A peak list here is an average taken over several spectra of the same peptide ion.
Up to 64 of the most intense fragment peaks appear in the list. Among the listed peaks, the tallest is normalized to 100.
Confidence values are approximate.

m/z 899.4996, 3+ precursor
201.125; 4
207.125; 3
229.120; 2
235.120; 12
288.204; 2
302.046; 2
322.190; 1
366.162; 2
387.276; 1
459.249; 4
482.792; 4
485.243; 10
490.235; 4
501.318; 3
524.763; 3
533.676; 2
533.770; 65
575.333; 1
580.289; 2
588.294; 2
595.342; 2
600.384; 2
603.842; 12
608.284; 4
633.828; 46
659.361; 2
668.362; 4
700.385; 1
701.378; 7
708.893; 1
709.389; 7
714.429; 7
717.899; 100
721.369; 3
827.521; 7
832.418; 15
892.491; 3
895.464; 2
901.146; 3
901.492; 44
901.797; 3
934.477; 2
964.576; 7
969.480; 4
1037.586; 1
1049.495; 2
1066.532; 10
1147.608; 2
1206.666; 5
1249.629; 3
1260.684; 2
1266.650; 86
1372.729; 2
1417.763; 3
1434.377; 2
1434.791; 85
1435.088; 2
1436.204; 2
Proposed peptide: EVPVEVKPEVRVEGGQHLNVNVLR
Assignment confidence: firm, 99%
Calculated monoisotopic mass: 2695.4769 Da | Explained intensity: 48% | Protein: Autonomous glycyl radical cofactor (grcA, P68066) | Taxon: Escherichia coli | Residues whose order the peaks leave open: E1-V2, P3-R11, G15-Q16, L23-R24
Peak identities: 717.899 -> y13(2+), 1434.791 -> y13, 901.492 -> y16-NH3(2+), 603.842 -> y11(2+), 964.576 -> y8, 827.521 -> y7, 714.429 -> y6, 709.389 -> y13-NH3(2+), 1206.666 -> y11, 201.125 -> a2, 482.792 -> y8(2+), 668.362 -> y12(2+), 501.318 -> y4, 1417.763 -> y13-NH3, 229.120 -> b2, 600.384 -> y5, 659.361 -> y12-H2O(2+), 288.204 -> y2, 708.893 -> y13-H2O(2+), 387.276 -> y3, 575.333 -> y10(2+)

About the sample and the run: Taxon: Escherichia coli. How were the ions fragmented? By HCD.